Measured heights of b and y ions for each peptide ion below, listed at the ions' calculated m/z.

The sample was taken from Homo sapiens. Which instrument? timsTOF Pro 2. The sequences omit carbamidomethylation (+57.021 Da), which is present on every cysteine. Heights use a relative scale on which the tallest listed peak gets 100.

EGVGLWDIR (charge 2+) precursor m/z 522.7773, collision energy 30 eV
{288.203, 57} y2;
{403.230, 59} y3;
{589.309, 73} y4;
{642.325, 30} b6;
{702.393, 74} y5;
{759.415, 100} y6;
{858.483, 55} y7;
{915.505, 11} y8

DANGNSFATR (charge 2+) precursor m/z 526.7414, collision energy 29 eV
{276.167, 51} y2;
{347.204, 38} y3;
{358.136, 56} b4;
{472.179, 23} b5;
{494.272, 34} y4;
{581.304, 100} y5;
{695.347, 46} y6;
{752.369, 62} y7;
{866.411, 81} y8;
{878.364, 25} b9

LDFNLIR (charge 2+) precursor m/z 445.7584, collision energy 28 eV
{229.118, 8} b2;
{288.203, 12} y2;
{401.287, 30} y3;
{490.230, 22} b4;
{515.330, 73} y4;
{662.398, 94} y5;
{777.425, 100} y6

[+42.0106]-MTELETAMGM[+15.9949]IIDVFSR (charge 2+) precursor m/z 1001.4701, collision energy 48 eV
{262.151, 79} y2;
{404.149, 93} b3;
{409.219, 64} y3;
{508.288, 100} y4;
{517.233, 7} b4;
{623.315, 36} y5;
{646.275, 56} b5;
{736.399, 56} y6;
{818.360, 71} b7;
{849.483, 79} y7;
{996.518, 56} y8;
{1006.422, 70} b9;
{1053.540, 69} y9;
{1153.457, 77} b10;
{1184.580, 81} y10;
{1255.617, 7} y11;
{1356.665, 7} y12;
{1379.625, 41} b12;
{1485.708, 15} y13;
{1598.792, 63} y14

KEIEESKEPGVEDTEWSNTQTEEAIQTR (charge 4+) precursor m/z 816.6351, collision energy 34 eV
{276.167, 48} y2;
{404.225, 40} y3;
{474.243, 100} y8 2+;
{517.309, 39} y4;
{588.346, 42} y5;
{588.796, 22} y10 2+;
{645.818, 56} y11 2+;
{716.346, 19} b6;
{717.389, 68} y6;
{786.375, 72} b14 2+;
{846.432, 40} y7;
{947.479, 32} y8;
{987.452, 50} b17 2+;
{1075.538, 29} y9;
{1094.998, 56} b19 2+;
{1176.585, 28} y10;
{1209.551, 32} b21 2+;
{1274.594, 38} y22 2+

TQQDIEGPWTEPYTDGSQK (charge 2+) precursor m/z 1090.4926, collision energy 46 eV
{473.199, 100} b4;
{586.283, 27} b5;
{715.326, 44} b6;
{772.347, 74} b7;
{798.363, 52} y7;
{895.416, 49} y8;
{1024.458, 26} y9;
{1125.506, 65} y10;
{1285.570, 32} b11

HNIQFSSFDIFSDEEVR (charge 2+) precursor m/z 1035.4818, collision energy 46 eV
{252.109, 83} b2;
{365.193, 84} b3;
{493.252, 100} b4;
{640.320, 67} b5;
{727.352, 33} b6;
{734.332, 79} y6;
{881.400, 46} y7;
{994.484, 7} y8;
{1076.480, 63} b9;
{1109.511, 33} y9;
{1189.564, 29} b10;
{1256.579, 26} y10;
{1336.632, 46} b11;
{1343.611, 57} y11

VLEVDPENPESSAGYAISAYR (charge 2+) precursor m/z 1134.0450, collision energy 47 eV
{338.182, 100} y2;
{496.251, 83} y4;
{556.298, 57} b5;
{782.393, 49} b7;
{896.436, 82} b8;
{971.495, 54} y9;
{1058.526, 67} y10;
{1145.559, 77} y11;
{1367.633, 58} b13;
{1371.654, 33} y13

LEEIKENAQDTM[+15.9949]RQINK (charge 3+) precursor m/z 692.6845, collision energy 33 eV
{243.134, 85} b2;
{613.356, 37} b5;
{636.309, 61} b11 2+;
{732.349, 68} y12 2+;
{917.460, 100} y15 2+;
{965.470, 73} b16 2+

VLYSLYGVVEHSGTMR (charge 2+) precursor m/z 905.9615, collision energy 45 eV
{376.223, 54} b3;
{463.255, 44} b4;
{551.261, 100} y5;
{576.339, 57} b5;
{688.320, 59} y6;
{739.403, 58} b6;
{817.362, 53} y7;
{895.492, 71} b8;
{916.431, 50} y8;
{994.561, 38} b9;
{1015.499, 34} y9;
{1072.520, 61} y10;
{1123.603, 52} b10;
{1235.584, 62} y11;
{1348.668, 31} y12

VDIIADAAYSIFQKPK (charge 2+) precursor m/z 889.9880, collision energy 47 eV
{328.187, 71} b3;
{372.261, 40} y3;
{441.271, 65} b4;
{500.319, 39} y4;
{512.308, 56} b5;
{627.335, 60} b6;
{647.388, 79} y5;
{698.372, 100} b7;
{760.472, 44} y6;
{769.409, 31} b8;
{847.504, 48} y7;
{932.472, 16} b9;
{1010.567, 52} y8;
{1081.604, 34} y9;
{1152.641, 20} y10;
{1267.668, 27} y11;
{1338.705, 32} y12;
{1451.789, 26} y13

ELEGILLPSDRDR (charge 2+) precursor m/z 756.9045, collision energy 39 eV
{429.198, 47} b4;
{446.247, 82} y3;
{542.282, 58} b5;
{561.274, 46} y4;
{655.366, 100} b6;
{745.359, 66} y6;
{858.443, 18} y7;
{1141.632, 73} y10;
{1223.663, 57} b11;
{1338.690, 50} b12

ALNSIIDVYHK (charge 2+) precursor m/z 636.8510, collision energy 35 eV
{284.172, 10} y2;
{299.171, 7} b3;
{386.203, 19} b4;
{447.235, 16} y3;
{499.287, 7} b5;
{546.303, 20} y4;
{612.372, 10} b6;
{661.330, 23} y5;
{727.398, 7} b7;
{774.414, 100} y6;
{826.467, 6} b8;
{887.499, 23} y7;
{974.531, 33} y8;
{989.530, 15} b9;
{1088.573, 35} y9;
{1126.589, 6} b10;
{1201.658, 7} y10